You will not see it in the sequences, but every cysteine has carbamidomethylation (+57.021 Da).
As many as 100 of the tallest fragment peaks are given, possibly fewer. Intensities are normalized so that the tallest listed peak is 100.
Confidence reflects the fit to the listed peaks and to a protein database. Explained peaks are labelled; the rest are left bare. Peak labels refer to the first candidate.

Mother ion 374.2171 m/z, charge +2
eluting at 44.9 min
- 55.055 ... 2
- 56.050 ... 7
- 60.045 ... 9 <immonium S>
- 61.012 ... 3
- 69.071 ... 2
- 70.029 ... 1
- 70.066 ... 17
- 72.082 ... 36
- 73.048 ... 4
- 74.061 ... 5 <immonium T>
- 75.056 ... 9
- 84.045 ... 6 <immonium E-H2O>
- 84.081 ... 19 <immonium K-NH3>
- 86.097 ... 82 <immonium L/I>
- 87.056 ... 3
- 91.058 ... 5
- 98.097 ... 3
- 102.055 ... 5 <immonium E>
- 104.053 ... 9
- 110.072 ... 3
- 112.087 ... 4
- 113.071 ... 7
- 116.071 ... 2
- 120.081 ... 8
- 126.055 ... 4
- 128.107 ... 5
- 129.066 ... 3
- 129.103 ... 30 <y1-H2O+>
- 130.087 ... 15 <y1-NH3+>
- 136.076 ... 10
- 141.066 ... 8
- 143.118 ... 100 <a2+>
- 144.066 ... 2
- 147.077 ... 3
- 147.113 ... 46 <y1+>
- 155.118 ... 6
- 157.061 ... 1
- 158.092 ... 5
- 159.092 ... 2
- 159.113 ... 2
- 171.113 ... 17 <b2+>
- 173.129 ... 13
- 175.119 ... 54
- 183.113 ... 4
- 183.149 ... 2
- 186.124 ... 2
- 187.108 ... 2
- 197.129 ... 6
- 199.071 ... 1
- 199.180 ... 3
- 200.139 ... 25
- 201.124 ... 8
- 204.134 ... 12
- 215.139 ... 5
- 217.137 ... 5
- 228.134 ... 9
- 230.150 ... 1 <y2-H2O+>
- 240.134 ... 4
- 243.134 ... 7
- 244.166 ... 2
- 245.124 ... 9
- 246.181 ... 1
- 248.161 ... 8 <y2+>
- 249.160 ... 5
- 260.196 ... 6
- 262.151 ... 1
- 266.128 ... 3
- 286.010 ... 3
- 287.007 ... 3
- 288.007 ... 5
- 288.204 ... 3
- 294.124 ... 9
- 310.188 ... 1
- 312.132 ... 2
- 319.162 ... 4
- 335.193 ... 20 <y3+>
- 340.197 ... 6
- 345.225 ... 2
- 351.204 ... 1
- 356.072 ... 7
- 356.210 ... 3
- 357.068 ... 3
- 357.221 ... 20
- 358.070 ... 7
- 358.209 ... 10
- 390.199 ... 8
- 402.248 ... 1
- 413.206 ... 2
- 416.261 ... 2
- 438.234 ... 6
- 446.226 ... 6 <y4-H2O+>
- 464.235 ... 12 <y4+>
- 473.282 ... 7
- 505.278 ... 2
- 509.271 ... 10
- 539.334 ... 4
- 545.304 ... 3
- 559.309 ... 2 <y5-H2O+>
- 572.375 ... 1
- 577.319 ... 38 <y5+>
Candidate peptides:
1. GILESTK - 0.98
Chemical formula: C32H58N8O12
Calculated monoisotopic mass: 746.4174 Da
Share of listed intensity explained: 45%
Backbone bonds with an ion: 5 of 6
Taxon: Mus musculus
Residues whose order the peaks leave open: G1-I2

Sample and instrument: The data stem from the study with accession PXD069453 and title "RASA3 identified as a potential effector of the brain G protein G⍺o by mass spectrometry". Taxon: Mus musculus. Conditions of this sample: material: whole brain lysate immunoprecipitate; treatment: control IgG IP; extract: gel plug in-gel tryptic digest. Digestion: trypsin. The instrument in this experiment was Q Exactive Plus.